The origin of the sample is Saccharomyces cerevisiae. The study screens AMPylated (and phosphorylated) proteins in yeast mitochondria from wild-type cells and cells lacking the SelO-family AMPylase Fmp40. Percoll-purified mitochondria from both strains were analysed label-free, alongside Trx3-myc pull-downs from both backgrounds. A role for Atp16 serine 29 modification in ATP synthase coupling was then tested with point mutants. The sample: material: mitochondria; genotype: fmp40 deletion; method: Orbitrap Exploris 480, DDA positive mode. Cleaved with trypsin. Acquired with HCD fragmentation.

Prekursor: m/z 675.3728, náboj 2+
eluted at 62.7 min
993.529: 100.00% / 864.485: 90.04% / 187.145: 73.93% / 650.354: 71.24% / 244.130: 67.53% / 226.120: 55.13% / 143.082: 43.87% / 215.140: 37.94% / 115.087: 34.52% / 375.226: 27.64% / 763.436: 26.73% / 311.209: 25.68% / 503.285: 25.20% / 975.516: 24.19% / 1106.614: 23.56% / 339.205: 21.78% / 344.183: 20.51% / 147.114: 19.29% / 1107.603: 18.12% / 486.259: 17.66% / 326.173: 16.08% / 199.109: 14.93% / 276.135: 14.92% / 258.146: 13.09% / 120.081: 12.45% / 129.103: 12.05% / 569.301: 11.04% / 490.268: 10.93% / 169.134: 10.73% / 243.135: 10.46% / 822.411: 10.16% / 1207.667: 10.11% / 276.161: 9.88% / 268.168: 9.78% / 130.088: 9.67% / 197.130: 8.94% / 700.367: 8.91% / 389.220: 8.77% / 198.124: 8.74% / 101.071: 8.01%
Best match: AATLETIFQVEK (secure, 99%)
PTMs: none; Elemental formula: C61H100N14O20; Theoretical neutral mass: 1348.7238 Da; Matched intensity: 89%; Cleavages seen: 9 of 11; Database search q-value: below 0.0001; Source protein: Protein ATP12, mitochondrial (ATP12, P22135); Species: Saccharomyces cerevisiae; Measured neutral mass: 1348.731 Da; Residues whose order the peaks leave open: V10-E11
Fragment assignments: y1 147.114 | y3 375.226 | y4 503.285 | y5 650.354 | y6 763.436 | y7 864.485 | y8 993.529 | y9 1106.614 | y10 1207.667 | b2 143.082 | b3 244.130 | b5 486.259 | b9 975.516 | y1-H2O 129.103 | y1-NH3 130.088 | y2-H2O 258.146 | b3-H2O 226.120 | b4-H2O 339.205 | b6-H2O 569.301 | a2 115.087 | TL-CO internal 187.145 | TL-H2O internal 197.130 | TL internal 215.140 | LE internal 243.135 | FQ internal 276.135 | TLE-H2O internal 326.173 | TLE internal 344.183 | IFQ internal 389.220 | TIFQ internal 490.268 | Imm-Q 101.071 | Imm-F 120.081